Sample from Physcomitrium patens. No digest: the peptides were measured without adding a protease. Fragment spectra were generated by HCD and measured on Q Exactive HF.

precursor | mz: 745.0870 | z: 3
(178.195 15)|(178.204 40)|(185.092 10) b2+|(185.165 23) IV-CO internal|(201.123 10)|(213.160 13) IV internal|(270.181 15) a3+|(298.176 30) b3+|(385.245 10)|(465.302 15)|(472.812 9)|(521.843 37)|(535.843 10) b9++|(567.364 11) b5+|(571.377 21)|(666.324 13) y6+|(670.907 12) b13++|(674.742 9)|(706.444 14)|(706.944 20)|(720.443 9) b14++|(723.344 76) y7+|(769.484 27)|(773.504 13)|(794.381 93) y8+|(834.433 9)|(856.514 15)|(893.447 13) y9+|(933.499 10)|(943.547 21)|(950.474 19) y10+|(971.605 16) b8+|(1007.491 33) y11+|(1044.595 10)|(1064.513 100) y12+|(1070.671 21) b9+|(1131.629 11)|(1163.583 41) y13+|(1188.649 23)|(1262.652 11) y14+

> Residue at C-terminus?
Glutamate (E)

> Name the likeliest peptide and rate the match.
[Acetyl]-AAILRKYIVVGGGVAGGYAARE, probability 0.99

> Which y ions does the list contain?
y6, y7, y8, y9, y10, y11, y12, y13 and y14.

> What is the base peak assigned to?
The peak at m/z 1064.513 is y12+: the last 12 residues (GGGVAGGYAARE), charge 1+.

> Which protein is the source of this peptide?
monodehydroascorbate reductase (NADH) (LOC112287000, A0A2K1K1E8), residues 23 to 44 (not unique: other genes encoding it, 1).